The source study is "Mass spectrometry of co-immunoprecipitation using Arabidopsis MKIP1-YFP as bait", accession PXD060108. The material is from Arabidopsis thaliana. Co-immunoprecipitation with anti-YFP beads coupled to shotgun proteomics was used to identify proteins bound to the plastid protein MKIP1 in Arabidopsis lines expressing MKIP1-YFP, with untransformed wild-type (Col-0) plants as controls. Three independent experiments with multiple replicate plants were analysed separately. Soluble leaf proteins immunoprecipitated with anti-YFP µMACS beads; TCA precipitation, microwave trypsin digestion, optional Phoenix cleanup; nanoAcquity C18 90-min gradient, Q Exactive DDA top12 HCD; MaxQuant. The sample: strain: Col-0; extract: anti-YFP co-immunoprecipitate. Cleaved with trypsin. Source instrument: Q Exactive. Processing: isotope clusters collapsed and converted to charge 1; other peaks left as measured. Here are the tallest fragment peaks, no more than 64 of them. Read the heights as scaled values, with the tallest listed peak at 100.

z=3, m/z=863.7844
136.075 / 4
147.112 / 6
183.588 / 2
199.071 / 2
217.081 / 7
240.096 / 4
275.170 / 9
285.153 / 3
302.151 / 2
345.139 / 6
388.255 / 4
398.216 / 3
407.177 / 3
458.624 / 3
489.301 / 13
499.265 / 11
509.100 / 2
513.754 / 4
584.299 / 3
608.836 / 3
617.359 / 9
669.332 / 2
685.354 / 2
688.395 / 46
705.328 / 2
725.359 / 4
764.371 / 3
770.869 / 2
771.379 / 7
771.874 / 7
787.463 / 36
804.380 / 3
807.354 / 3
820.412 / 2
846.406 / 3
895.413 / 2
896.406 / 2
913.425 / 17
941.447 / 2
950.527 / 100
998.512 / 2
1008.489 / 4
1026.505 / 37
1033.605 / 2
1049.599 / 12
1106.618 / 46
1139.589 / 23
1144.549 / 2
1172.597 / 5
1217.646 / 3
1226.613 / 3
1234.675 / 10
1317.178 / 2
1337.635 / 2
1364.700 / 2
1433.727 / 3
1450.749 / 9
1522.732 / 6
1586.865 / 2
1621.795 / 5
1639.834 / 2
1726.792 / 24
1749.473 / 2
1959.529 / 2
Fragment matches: {"147.112": "y(1)", "275.170": "y(3)", "388.255": "y(4)", "489.301": "y(5)", "617.359": "y(6)", "688.395": "y(7)", "787.463": "y(8)", "950.527": "y(9)", "1049.599": "y(10)", "1106.618": "y(11)", "1234.675": "y(12)", "1450.749": "y(14)", "398.216": "b(3)", "499.265": "b(4)", "725.359": "b(6)", "913.425": "b(8)", "1026.505": "b(9)", "513.754": "b(9)^2+", "1139.589": "b(10)", "1226.613": "b(11)", "770.869": "b(14)^2+", "820.412": "b(15)^2+", "1217.646": "y(12)-17", "608.836": "y(12)-18^2+", "1433.727": "y(14)-17", "764.371": "b(7)-18", "895.413": "b(8)-18", "1008.489": "b(9)-18", "669.332": "b(12)-18^2+", "1522.732": "b(14)-18", "1621.795": "b(15)-18", "998.512": "a(9)", "199.071": "int. SE-18", "217.081": "int. SE", "285.153": "int. QGV", "302.151": "int. GML", "345.139": "int. SEQ", "136.075": "Imm-Y"}
Call: IFHTPEGMLLSEQGVYVAQTIGAK (confidence 99%)
Chemical formula: C117H185N29O35S
Error: +0.2 ppm
Share of listed intensity explained: 83%
Bond coverage: 18 of 23
Precursor neutral mass: 2588.331 Da
Order not shown by the fragments: I1-H3, P5-E6, G7-M8, G22-A23